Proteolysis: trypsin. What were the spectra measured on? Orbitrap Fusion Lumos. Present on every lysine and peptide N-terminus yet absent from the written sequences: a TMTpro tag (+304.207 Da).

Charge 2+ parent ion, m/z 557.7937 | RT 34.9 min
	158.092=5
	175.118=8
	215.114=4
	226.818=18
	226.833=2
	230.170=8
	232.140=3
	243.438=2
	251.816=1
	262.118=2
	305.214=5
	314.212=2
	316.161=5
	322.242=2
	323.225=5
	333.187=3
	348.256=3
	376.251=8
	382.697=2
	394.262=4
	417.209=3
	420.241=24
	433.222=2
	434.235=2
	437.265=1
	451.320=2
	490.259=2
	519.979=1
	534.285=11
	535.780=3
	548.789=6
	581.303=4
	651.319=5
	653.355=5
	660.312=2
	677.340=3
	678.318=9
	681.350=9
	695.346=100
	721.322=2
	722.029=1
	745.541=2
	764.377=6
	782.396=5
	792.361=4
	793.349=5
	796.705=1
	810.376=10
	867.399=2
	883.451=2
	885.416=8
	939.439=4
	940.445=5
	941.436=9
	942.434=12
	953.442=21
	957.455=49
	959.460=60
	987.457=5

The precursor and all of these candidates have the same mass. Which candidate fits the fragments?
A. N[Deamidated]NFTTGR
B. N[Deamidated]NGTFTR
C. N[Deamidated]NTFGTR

Option A, N[Deamidated]NFTTGR.

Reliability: 99%
Fragment annotation:
- y1, 175.118
- y2, 232.140
- y3, 333.187
- y4, 434.235
- y5, 581.303
- y6, 695.346
- b1, 420.241
- b2, 534.285
- b3, 681.350
- b4, 782.396
- b5, 883.451
- y1-NH3, 158.092
- y2-NH3, 215.114
- y3-NH3, 316.161
- y4-NH3, 417.209
- y6-H2O, 677.340
- y6-NH3, 678.318
- a3, 653.355
- parent-H2O^2+, 548.789
- internal-NF, 262.118
- tag ion, 305.214